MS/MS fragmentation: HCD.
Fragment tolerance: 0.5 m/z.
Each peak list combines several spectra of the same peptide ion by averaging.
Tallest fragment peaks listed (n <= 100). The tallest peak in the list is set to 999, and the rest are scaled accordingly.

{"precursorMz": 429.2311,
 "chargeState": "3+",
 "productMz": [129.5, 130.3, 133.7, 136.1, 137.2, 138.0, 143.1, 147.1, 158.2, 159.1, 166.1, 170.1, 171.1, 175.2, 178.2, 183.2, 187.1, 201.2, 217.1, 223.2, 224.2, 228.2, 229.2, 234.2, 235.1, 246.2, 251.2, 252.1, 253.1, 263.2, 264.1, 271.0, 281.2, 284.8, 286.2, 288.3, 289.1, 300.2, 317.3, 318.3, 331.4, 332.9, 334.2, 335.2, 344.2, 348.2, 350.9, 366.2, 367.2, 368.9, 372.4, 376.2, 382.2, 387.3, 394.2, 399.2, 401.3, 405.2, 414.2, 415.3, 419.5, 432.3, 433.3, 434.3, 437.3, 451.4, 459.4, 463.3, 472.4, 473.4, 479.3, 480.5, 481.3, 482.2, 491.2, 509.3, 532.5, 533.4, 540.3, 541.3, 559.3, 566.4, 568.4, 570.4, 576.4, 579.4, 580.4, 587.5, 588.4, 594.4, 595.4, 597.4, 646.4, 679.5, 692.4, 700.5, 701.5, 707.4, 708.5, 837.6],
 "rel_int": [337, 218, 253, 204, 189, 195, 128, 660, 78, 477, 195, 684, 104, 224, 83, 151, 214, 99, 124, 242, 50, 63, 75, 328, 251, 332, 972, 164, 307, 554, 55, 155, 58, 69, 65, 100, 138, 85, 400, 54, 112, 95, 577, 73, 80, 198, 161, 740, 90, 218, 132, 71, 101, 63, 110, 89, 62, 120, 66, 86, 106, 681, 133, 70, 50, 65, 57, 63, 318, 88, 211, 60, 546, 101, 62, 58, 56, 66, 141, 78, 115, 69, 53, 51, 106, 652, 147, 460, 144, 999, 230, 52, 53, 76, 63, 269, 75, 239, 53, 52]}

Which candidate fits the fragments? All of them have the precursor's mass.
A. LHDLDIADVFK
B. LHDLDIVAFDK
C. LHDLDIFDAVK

Answer: C, LHDLDIFDAVK. Matched b and y ions: 10 for A, 11 for B and 14 for C.

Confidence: almost certain
Labelled peaks:
y1: 147.1
a2: 223.2
y2-H2O: 228.2
y2-NH3: 229.2
y2: 246.2
b2: 251.2
y3-NH3: 300.2
y3: 317.3
b3-H2O: 348.2
b3: 366.2
b3 isotope: 367.2
y4-NH3: 415.3
y4: 432.3
y4 isotope: 433.3
b4: 479.3
b4 isotope: 480.5
b10++: 570.4
y5: 579.4
y5 isotope: 580.4
b5: 594.4
b5 isotope: 595.4
y6: 692.4
b6: 707.4
b6 isotope: 708.5